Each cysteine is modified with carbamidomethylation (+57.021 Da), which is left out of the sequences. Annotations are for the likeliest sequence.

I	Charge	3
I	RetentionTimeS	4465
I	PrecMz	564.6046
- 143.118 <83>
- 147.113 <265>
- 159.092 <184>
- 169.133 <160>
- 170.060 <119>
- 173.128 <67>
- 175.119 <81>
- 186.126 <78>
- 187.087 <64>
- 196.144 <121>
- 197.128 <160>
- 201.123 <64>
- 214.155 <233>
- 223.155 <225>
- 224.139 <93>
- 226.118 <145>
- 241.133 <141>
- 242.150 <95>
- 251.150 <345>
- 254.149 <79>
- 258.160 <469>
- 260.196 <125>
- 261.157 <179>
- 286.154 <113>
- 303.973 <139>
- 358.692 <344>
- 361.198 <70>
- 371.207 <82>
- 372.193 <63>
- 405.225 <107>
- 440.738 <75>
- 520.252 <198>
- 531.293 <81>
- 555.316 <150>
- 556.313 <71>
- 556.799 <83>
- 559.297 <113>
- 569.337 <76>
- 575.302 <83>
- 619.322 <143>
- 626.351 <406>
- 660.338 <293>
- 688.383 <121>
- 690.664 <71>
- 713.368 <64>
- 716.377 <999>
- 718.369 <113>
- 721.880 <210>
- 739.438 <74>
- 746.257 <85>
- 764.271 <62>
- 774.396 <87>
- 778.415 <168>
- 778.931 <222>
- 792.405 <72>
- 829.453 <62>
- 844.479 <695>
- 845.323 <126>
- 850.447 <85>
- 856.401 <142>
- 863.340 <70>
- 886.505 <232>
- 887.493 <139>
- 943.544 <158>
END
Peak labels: y1+ (175.119); y3+ (405.225); y4+ (520.252); y5+ (619.322); y6+ (716.377); y6++ (358.692); y7+ (829.453); b7+ (764.271); b8+ (863.340); b7-H2O+ (746.257); b8-H2O+ (845.323)
Leading candidate: GAEEM(ox)ETVIPVDVMR (prob. 99%)
Formula: C70H118N18O26S2
Theoretical neutral mass: 1690.7906 Da
Precursor mass error: +0.8 ppm
Protein's organism: Bos taurus
Neutral mass: 1690.792 Da

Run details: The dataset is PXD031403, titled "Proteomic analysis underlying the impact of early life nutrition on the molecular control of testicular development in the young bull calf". Taxonomy: Bos taurus. Sample details: material: testes parenchyma. Cleavage enzyme: trypsin. Fragment spectra were generated by HCD and measured on Q Exactive.